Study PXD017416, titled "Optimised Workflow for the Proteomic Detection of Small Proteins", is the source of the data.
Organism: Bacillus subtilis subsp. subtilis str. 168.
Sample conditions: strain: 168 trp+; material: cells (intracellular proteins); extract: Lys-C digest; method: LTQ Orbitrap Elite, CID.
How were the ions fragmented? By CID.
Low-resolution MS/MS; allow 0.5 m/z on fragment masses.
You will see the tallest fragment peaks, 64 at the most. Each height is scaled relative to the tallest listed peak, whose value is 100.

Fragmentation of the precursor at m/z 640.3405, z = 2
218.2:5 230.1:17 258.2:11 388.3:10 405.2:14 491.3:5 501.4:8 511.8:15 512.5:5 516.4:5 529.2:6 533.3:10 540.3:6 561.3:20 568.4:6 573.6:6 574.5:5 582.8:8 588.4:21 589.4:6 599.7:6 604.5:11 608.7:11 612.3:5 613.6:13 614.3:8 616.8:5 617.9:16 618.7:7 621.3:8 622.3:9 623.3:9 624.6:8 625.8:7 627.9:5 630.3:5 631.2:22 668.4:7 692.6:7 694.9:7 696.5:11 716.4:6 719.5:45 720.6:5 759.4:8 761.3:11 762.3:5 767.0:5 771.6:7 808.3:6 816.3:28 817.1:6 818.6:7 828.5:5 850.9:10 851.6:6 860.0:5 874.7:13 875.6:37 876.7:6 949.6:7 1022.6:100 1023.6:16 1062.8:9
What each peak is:
- 218.2: y2
- 388.3: y4
- 501.4: y5
- 588.4: y6
- 719.5: y7
- 818.6: y8
- 875.6: y9
- 1022.6: y10
- 511.8: y10(2+)
- 568.4: y11(2+)
- 258.2: b2
- 405.2: b3
- 561.3: b5
- 949.6: b9
- 761.3: b7-H2O
- 230.1: a2
- 533.3: a5
- 589.4: y6 isotope
- 720.6: y7 isotope
- 762.3: b7-H2O isotope
- 876.7: y9 isotope
- 1023.6: y10 isotope
Sequences that fit:
1. (+57.02)-SIM(+15.99)GVMSLGIAK: leaning, 80%
Precursor neutral mass: 1278.666 Da